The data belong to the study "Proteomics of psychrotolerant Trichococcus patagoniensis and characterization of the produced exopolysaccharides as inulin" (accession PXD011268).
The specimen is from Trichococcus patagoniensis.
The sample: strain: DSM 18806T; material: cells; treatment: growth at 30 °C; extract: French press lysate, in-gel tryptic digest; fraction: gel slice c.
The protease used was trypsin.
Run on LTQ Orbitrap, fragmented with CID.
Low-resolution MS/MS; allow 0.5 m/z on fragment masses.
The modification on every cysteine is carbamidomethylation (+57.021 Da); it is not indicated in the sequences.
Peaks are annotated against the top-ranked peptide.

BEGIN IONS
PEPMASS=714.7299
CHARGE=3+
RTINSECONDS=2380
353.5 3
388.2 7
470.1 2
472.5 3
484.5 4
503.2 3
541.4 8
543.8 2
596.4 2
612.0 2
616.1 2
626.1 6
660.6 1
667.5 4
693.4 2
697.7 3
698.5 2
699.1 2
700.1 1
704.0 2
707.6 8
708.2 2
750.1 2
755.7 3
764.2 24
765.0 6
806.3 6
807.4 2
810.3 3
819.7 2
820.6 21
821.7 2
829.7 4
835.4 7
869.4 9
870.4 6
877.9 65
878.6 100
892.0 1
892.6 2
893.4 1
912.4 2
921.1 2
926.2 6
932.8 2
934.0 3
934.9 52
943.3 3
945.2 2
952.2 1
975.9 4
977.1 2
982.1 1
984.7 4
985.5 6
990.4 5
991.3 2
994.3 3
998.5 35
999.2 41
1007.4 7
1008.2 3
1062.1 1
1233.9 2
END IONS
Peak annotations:
mz,ion
388.2,y3
892.6,y7
810.3,b6
626.1,b10^2+
707.6,b11^2+
764.2,b12^2+
820.6,b13^2+
877.9,b14^2+
934.9,b15^2+
998.5,b16^2+
869.4,b14-H2O^2+ or b14-NH3^2+
Proposed sequence: RYIFTERNGIYIIDLQK
How sure: firm
Modifications: none
Formula: C99H156N26O27
Precursor mass error: +2.1 ppm
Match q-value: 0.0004
Source protein: Small ribosomal subunit protein uS2 (rpsB, A0A2T5IKB4)
Position in protein: 29-45
Taxon: Trichococcus patagoniensis
Residues whose order the peaks leave open: R1-E6, R7-I10